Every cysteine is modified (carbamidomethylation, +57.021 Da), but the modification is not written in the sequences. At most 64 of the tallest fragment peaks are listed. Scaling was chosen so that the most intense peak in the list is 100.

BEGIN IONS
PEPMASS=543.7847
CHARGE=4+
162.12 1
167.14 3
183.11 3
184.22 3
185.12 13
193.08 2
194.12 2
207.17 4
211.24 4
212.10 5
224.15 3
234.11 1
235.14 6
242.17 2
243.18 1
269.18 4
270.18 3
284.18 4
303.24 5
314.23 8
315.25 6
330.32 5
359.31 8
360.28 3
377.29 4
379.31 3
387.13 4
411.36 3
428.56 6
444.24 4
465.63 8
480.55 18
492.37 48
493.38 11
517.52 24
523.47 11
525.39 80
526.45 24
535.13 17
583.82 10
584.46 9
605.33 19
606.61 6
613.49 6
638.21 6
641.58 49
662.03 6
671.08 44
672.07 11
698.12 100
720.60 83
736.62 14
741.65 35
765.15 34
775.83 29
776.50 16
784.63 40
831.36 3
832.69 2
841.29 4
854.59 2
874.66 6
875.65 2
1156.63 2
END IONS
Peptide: HALGLLQVDQHGLDYIDHK
ID confidence: very strong, 99%
Also possible: none found
Monoisotopic mass: 2171.1124 Da | Mass error: -1.2 ppm | Share of listed intensity explained: 39% | Bonds covered: 7 of 18 | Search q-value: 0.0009 | Protein: Holliday junction branch migration complex subunit RuvB (ruvB, A6QHI3) | Taxon: Staphylococcus aureus | Neutral mass: 2171.110 Da | Stretches of unproven order: H1-G4, Q10-D17, H18-K19
Identified fragments: 720.60 -> y12++, 492.37 -> b5, 671.08 -> y11++, 784.63 -> y13++, 775.83 -> y13-NH3++ or y13-H2O++, 517.52 -> y13-H2O+++, 605.33 -> b6, 480.55 -> y12+++ or y8++, 493.38 -> b5 13C, 523.47 -> y13+++, 465.63 -> b9-H2O++ or b9-NH3++, 613.49 -> y10++, 303.24 -> b6++, 284.18 -> y2, 379.31 -> b4

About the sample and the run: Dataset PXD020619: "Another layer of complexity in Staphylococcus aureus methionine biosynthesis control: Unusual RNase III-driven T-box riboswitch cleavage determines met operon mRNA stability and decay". In terms of species, the sample is from Staphylococcus aureus subsp. aureus str. Newman. Enzymatic digestion was performed using trypsin. Expect fragment mass errors of up to 0.5 m/z.